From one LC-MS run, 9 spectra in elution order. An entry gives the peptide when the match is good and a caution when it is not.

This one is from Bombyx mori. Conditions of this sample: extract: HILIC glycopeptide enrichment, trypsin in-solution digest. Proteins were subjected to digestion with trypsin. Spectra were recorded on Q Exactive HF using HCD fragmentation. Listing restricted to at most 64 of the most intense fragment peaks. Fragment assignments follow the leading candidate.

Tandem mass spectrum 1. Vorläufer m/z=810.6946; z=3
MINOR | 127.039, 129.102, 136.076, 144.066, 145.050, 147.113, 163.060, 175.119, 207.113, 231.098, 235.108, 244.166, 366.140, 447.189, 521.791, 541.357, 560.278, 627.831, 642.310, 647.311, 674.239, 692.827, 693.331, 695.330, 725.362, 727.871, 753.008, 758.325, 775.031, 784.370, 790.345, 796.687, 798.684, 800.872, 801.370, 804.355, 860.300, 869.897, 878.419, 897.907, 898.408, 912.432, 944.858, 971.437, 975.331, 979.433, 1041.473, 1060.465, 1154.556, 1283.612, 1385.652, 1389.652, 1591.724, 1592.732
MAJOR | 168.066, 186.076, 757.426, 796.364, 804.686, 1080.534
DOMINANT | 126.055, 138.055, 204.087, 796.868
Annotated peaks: 175.119: y1; 521.791: y8++; 541.357: y4; 627.831: y10++; 674.239: b6; 727.871: y12++; 753.008: y19+++; 757.426: y6; 804.355: precursor-H2O+++; 804.686: precursor-NH3+++; 860.300: b8; 869.897: y15-NH3++; 878.419: y15++; 944.858: b17++; 975.331: b9
Match: GDRDDDADDAEPDRETDIRPR via the M+1 peak (prob. 90%)
Measured neutral mass: 2429.062 Da (M+1 peak)

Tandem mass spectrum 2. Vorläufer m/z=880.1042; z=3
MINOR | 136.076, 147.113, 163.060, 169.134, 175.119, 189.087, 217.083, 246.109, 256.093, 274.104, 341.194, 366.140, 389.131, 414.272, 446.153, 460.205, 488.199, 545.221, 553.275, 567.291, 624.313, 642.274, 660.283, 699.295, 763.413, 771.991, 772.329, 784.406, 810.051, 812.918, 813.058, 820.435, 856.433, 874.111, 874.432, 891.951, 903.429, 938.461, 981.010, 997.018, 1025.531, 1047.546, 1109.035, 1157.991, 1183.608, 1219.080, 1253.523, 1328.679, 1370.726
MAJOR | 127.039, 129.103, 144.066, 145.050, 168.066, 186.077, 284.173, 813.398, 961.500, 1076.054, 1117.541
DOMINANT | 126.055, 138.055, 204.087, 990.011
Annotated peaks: 129.103: y1-H2O; 147.113: y1; 189.087: a2; 217.083: b2; 246.109: a3; 256.093: b3-H2O; 274.104: b3; 284.173: y2; 389.131: b4; 460.205: a5; 488.199: b5; 567.291: y5; 642.274: b7-H2O; 660.283: b7; 763.413: y7; 812.918: y15++; 856.433: y16++; 874.432: precursor-NH3+++; 891.951: y17++; 981.010: y19-H2O++; 990.011: y19++; 1025.531: y20++; 1076.054: y21++; 1328.679: y12
Match: SEGDVTAPVASPAQH(+57.02)DAGKPVPADHK (prob. 40%); else SEGDVTAPVASPAQHDAGKPVPADH(+57.02)K (prob. 10%); else SEGDVTAPVASPAQHDAGK(+57.02)PVPADHK (prob. 10%); else SEGDVTAPVASPAQHD(+57.02)AGKPVPADHK (prob. 5%)
The doubt is over which residue is modified.
Measured neutral mass: 2637.291 Da

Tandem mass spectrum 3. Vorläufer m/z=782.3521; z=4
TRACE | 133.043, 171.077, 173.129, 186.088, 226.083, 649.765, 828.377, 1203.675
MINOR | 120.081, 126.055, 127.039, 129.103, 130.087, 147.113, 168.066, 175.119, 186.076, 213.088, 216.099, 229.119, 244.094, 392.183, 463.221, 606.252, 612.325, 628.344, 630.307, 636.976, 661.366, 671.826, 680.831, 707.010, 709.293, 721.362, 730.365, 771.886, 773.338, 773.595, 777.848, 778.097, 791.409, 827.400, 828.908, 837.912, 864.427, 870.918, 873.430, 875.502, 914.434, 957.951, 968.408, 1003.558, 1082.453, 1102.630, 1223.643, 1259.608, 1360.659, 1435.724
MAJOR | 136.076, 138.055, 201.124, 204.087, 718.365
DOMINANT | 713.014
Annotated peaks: 129.103: y1-H2O; 130.087: y1-NH3; 147.113: y1; 606.252: b13++; 612.325: y11++; 649.765: b14++; 709.293: b8; 718.365: y13++; 777.848: precursor-NH3++++; 778.097: precursor-NH3++++ isotope; 827.400: y15++; 870.918: y16++; 914.434: y17++; 957.951: y18++; 968.408: b11; 1082.453: b12; 1223.643: y11; 1435.724: y13
Match: GGDGDHGISTANESSSSMPDPTEGHQNISLK via the M+1 peak (prob. 90%)
From protein: Glycylpeptide N-tetradecanoyltransferase (101735807, A0A8R2AJZ5); Measured neutral mass: 3125.379 Da (M+1 peak)

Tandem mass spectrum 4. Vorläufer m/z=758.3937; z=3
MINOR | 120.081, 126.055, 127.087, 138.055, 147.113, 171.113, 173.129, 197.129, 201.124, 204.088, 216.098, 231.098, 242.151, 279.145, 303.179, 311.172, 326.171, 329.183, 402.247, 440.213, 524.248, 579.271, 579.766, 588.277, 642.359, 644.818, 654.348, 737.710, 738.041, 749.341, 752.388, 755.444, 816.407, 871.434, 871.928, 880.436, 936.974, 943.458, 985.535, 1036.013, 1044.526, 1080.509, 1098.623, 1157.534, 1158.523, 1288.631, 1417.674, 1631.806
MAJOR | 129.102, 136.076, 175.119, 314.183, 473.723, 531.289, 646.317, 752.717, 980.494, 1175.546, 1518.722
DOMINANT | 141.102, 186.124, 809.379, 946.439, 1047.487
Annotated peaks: 136.076: immonium Y; 173.129: SL-CO internal; 175.119: y1; 186.124: b1; 201.124: SL internal; 216.098: QS internal; 231.098: TE internal; 242.151: LQ internal; 303.179: y2; 311.172: QSL-H2O internal; 314.183: b2; 329.183: QSL internal; 402.247: y3; 473.723: y7++; 524.248: y8++; 531.289: y4; 579.271: y9-H2O++; 579.766: y9-NH3++; 588.277: y9++; 642.359: b5; 644.818: y10++; 646.317: y5; 752.388: precursor-H2O+++; 752.717: precursor-NH3+++; 755.444: b6; 809.379: y6; 816.407: y13++; 871.434: y14-H2O++; 880.436: y14++; 936.974: y15++; 946.439: y7; 980.494: y16++; 985.535: b8; 1036.013: y17-NH3++; 1044.526: y17++; 1047.487: y8; 1098.623: b9; 1157.534: y9-H2O; 1158.523: y9-NH3; 1175.546: y9; 1288.631: y10; 1417.674: y11; 1518.722: y12; 1631.806: y13
Match: (+57.02)-KQSLQLTEIQTHYDEVQR (prob. 85%); else K(+57.02)QSLQLTEIQTHYDEVQR (prob. 5%)
The doubt is over which residue is modified.
Precursor mass error: +6.4 ppm; Measured neutral mass: 2272.159 Da

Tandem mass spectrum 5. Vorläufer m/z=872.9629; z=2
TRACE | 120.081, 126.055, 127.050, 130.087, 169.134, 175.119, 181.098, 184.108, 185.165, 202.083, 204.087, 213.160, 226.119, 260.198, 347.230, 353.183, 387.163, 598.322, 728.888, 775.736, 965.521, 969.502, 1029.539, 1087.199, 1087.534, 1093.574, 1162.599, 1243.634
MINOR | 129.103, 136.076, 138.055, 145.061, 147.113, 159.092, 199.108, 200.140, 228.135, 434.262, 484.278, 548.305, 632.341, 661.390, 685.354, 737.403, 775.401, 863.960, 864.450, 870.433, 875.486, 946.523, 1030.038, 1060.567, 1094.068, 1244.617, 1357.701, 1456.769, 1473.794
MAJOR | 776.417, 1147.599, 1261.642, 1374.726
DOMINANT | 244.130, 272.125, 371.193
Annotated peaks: 129.103: y1-H2O; 130.087: y1-NH3; 145.061: a1; 147.113: y1; 185.165: VL-CO internal; 200.140: LN-CO internal; 202.083: NS internal; 213.160: VL internal; 228.135: LN internal; 244.130: a2; 260.198: y2; 272.125: b2; 347.230: y3; 353.183: b3-H2O; 371.193: b3; 387.163: NSNA internal; 434.262: y4; 484.278: b4; 548.305: y5; 598.322: b5; 661.390: y6; 685.354: b6; 728.888: y14-NH3++; 737.403: y14++; 776.417: y7; 863.960: precursor-H2O++; 864.450: precursor-NH3++; 870.433: b8; 875.486: y8; 946.523: y9; 969.502: b9; 1060.567: y10; 1147.599: y11; 1243.634: y12-H2O; 1244.617: y12-NH3; 1261.642: y12; 1357.701: y13-NH3; 1374.726: y13; 1456.769: y14-NH3; 1473.794: y14
Match: (+57.02)-DVVLNSNAVDINSSIK (prob. 70%)
Measured neutral mass: 1743.911 Da

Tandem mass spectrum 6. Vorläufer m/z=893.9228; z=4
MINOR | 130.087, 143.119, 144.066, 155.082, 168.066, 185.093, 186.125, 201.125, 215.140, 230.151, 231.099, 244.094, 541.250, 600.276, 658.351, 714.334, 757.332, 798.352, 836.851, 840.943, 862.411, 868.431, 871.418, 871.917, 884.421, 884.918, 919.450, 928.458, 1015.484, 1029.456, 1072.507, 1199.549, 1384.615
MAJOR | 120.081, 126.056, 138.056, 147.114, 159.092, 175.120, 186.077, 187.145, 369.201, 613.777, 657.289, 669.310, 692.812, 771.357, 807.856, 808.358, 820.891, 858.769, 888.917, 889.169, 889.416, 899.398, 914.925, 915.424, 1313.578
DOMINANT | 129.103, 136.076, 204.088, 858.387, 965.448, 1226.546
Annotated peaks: 155.082: GP internal; 175.120: y1; 185.093: SP internal; 187.145: TL-CO internal; 201.125: VT internal; 215.140: TL internal; 230.151: b2; 231.099: TE internal; 244.094: EN internal; 369.201: y3; 541.250: y5; 600.276: b11++; 613.777: y12++; 657.289: y13++; 669.310: y7; 692.812: y14++; 714.334: b13++; 757.332: y15++; 771.357: b14++; 798.352: y8; 807.856: y16++; 808.358: y16++ isotope; 820.891: b15++; 858.387: y17++; 862.411: b16-H2O++; 871.418: b16++; 871.917: b16++ isotope; 888.917: precursor-NH3++++; 889.169: precursor-NH3++++ isotope; 889.416: precursor-NH3++++ 2nd isotope; 899.398: y9; 914.925: y18++; 915.424: y18++ isotope; 919.450: b17-NH3++; 965.448: y19++; 1199.549: b11; 1226.546: y12; 1313.578: y13; 1384.615: y14
Match: TKADLEGPEEEVENVTLTTEASPTETEGAGDGHR via the M+3 peak (prob. 98%)
From protein: Calnexin (A0A8R1WHT7); Measured neutral mass: 3571.662 Da (M+3 peak)

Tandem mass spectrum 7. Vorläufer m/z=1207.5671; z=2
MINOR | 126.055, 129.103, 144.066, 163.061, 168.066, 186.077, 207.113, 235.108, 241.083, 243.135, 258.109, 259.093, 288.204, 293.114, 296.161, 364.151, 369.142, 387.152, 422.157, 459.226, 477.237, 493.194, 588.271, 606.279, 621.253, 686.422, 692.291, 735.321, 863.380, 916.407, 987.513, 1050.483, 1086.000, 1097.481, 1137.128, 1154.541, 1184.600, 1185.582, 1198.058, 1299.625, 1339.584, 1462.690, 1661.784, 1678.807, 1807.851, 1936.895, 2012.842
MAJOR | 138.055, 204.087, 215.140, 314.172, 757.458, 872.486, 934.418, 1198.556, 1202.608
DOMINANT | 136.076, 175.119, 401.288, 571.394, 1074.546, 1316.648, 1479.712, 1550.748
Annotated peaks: 136.076: immonium Y; 175.119: y1; 207.113: AY-CO internal; 215.140: a2; 235.108: AY internal; 241.083: EE-H2O internal; 243.135: b2; 258.109: EQ internal; 259.093: EE internal; 288.204: y2; 293.114: YE internal; 296.161: b3-H2O; 314.172: b3; 364.151: AYE internal; 369.142: EEQ-H2O internal; 387.152: EEQ internal; 401.288: y3; 422.157: YEE internal; 459.226: b4-H2O; 477.237: b4; 493.194: AYEE internal; 571.394: y5; 588.271: b5-H2O; 606.279: b5; 686.422: y6; 735.321: b6; 757.458: y7; 863.380: b7; 872.486: y8; 916.407: b8-H2O; 934.418: b8; 987.513: y9; 1050.483: y18++; 1074.546: y10; 1086.000: y19++; 1097.481: b9; 1184.600: y11-H2O; 1185.582: y11-NH3; 1198.058: precursor-H2O++; 1198.556: precursor-NH3++; 1202.608: y11; 1299.625: y12-NH3; 1316.648: y12; 1339.584: b11; 1462.690: y13-NH3; 1479.712: y13; 1550.748: y14; 1661.784: y15-NH3; 1678.807: y15; 1807.851: y16; 1936.895: y17; 2012.842: b18
Match: EIAYEEQAYNQSDDADGILIR via the M+1 peak (prob. 99%)
Measured neutral mass: 2413.120 Da (M+1 peak)

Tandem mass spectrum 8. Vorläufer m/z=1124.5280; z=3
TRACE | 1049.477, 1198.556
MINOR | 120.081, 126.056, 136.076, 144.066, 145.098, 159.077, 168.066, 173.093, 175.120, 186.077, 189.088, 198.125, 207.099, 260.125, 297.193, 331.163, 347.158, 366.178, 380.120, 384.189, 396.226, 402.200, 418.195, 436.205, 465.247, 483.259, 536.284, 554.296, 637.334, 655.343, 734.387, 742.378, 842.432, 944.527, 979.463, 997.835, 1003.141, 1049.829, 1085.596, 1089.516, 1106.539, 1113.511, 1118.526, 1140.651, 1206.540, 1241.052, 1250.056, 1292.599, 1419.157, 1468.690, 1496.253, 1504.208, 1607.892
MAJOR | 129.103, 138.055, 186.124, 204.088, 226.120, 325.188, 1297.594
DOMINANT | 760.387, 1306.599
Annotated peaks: 120.081: immonium F; 136.076: immonium Y; 145.098: AT-CO internal; 159.077: TG internal; 173.093: AT internal; 186.124: GK internal; 189.088: a2; 198.125: PQ-CO internal; 207.099: y2; 226.120: PQ internal; 260.125: y3-H2O; 325.188: PQV internal; 331.163: ASAT internal; 347.158: y4-H2O; 384.189: b4-H2O; 396.226: PQVA internal; 402.200: b4; 418.195: y5-H2O; 436.205: y5; 483.259: PQVAS internal; 554.296: PQVASA internal; 742.378: y8-H2O; 760.387: y8; 842.432: b8; 1049.477: b19++; 1089.516: b10-NH3; 1106.539: b10; 1113.511: b20++; 1118.526: precursor-H2O+++; 1206.540: b22++; 1241.052: b23-H2O++; 1250.056: b23++; 1297.594: b24-H2O++; 1306.599: b24++; 1419.157: b26++; 1468.690: b27++; 1504.208: b28++
Match: TDGKPETITYFADETGYHAQGESIPQVASATS (prob. 90%)
Precursor mass error: +4.3 ppm; Measured neutral mass: 3370.562 Da

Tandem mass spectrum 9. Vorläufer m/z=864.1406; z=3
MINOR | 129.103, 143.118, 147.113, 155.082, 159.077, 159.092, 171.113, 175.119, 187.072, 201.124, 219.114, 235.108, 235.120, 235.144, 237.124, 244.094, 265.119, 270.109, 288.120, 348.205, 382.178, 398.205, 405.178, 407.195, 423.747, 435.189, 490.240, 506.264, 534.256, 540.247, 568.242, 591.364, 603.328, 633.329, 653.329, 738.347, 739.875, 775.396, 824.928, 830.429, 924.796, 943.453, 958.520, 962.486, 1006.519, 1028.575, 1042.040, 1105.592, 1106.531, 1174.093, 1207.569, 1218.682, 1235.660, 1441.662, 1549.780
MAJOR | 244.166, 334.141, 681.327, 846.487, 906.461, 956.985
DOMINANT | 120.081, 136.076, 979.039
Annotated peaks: 120.081: immonium F; 129.103: y1-H2O; 147.113: y1; 155.082: b2-H2O; 270.109: b3-H2O; 288.120: b3; 407.195: a4; 435.189: b4; 506.264: a5; 534.256: b5; 633.329: b6; 830.429: y8; 958.520: y9; 979.039: y19++; 1028.575: y20++; 1105.592: y10; 1218.682: y11
Match: ATDFVVPGAGTLEIIFKPESGEAIK via the M+1 peak (prob. 90%)
Measured neutral mass: 2589.400 Da (M+1 peak)